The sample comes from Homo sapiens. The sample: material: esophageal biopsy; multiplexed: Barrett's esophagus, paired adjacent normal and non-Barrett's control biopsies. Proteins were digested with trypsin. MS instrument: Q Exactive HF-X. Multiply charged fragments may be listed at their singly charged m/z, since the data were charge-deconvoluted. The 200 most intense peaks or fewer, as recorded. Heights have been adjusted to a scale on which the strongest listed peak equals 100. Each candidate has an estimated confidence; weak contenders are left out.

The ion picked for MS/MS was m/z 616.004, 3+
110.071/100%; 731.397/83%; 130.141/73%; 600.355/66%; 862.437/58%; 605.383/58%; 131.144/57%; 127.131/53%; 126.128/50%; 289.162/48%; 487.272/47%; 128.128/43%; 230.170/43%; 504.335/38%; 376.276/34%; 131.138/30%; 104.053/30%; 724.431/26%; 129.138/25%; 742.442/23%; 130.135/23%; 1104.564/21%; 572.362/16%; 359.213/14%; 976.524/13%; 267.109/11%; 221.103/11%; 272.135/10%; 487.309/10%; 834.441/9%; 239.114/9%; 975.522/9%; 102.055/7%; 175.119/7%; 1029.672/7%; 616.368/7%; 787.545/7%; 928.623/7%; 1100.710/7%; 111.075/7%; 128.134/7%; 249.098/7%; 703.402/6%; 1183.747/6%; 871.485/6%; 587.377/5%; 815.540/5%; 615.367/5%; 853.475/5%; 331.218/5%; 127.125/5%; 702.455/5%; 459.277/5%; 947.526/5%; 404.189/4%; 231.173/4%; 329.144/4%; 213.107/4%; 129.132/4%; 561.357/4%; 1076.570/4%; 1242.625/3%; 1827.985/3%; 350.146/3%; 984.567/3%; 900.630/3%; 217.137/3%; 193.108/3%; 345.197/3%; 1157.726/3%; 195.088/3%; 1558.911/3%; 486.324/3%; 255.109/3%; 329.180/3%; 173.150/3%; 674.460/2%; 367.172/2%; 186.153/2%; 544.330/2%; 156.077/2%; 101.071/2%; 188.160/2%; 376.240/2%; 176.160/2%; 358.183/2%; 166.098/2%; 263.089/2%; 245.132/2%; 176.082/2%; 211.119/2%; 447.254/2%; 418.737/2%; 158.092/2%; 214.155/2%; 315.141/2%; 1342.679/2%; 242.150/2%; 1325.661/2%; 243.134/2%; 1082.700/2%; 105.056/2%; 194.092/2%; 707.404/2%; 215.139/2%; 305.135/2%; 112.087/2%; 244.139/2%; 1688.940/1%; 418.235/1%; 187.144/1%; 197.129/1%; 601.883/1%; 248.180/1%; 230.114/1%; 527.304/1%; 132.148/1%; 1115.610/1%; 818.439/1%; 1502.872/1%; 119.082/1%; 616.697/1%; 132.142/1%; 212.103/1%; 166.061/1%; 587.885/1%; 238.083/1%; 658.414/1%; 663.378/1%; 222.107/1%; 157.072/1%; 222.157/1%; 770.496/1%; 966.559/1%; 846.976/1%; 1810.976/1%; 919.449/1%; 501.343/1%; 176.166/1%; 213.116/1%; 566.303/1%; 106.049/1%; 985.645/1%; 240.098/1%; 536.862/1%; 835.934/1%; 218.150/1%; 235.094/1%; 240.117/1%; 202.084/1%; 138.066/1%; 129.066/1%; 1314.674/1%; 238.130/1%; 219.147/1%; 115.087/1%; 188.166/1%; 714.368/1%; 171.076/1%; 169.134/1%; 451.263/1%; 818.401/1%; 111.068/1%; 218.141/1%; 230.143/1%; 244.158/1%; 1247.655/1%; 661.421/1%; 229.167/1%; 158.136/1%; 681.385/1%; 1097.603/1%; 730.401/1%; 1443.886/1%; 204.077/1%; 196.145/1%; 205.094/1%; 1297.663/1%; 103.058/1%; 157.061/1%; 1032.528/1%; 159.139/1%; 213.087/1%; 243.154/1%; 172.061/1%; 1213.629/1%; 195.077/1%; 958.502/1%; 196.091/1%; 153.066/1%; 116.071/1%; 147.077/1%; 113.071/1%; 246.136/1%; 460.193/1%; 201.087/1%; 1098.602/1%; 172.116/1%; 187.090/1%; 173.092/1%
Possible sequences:
* (tmt)-EQIMMLEHTQK(tmt): 0.99
Elemental formula: C74[13C]8H138N18[15N]2O23S2
Calculated monoisotopic mass: 1844.9894 Da
Bonds covered: 10 of 10
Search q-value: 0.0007
Source protein: Guanylate-binding protein 6 (GBP6, Q6ZN66)
Precursor neutral mass: 1844.990 Da
Stretches of unproven order: none
Ion assignments: imm. Q = 101.071, imm. E = 102.055, imm. E M+1 = 103.058, imm. M = 104.053, imm. M M+1 = 105.056, imm. H = 110.071, imm. H M+1 = 111.075, tag reporter = 126.128, tag reporter = 127.125, tag reporter = 127.131, tag reporter = 128.128, tag reporter = 128.134, tag reporter = 129.132, tag reporter = 129.138, tag reporter = 130.135, tag reporter = 130.141, tag reporter = 131.138, tag reporter = 131.144, tag reporter M+1 = 132.142, tag reporter M+1 = 132.148, HT-CO internal = 211.119, TQ-H2O internal = 212.103, QI-CO internal = 214.155, LE-CO internal = 215.139, IM-CO internal = 217.137, IM-CO internal M+1 = 218.141, HT-H2O internal = 221.103, HT-H2O internal M+1 = 222.107, TQ internal = 230.114, cleaved tag = 230.170, cleaved tag M+1 = 231.173, MM-CO internal = 235.094, HT internal = 239.114, HT internal M+1 = 240.117, QI internal = 242.150, LE internal = 243.134, QI internal M+1 = 243.154, y2-NH3(2+) = 244.158, IM internal = 245.132, IM internal M+1 = 246.136, EH-H2O internal = 249.098, MM internal = 263.089, EH internal = 267.109, a1 = 331.218, b1 = 359.213, HTQ internal = 367.172, y1 = 376.276, a2 = 459.277, y2-H2O = 486.324, b2 = 487.272, y2-NH3 = 487.309, y2 = 504.335, a3 = 572.362, y3-H2O = 587.377, b3 = 600.355, y3 = 605.383, a4 = 703.402, b4-NH3 = 714.368, y4-H2O = 724.431, b4 = 731.397, y4 = 742.442, a5 = 834.441, y5-H2O = 853.475, b5 = 862.437, y5 = 871.485, a6 = 947.526, b6-NH3 = 958.502, y6-H2O = 966.559, b6 = 975.522, y6 = 984.567, a7 = 1076.570, y7-H2O = 1097.603, y7-H2O M+1 = 1098.602, b7 = 1104.564, y7 = 1115.610, a9 = 1314.674, b9 = 1342.679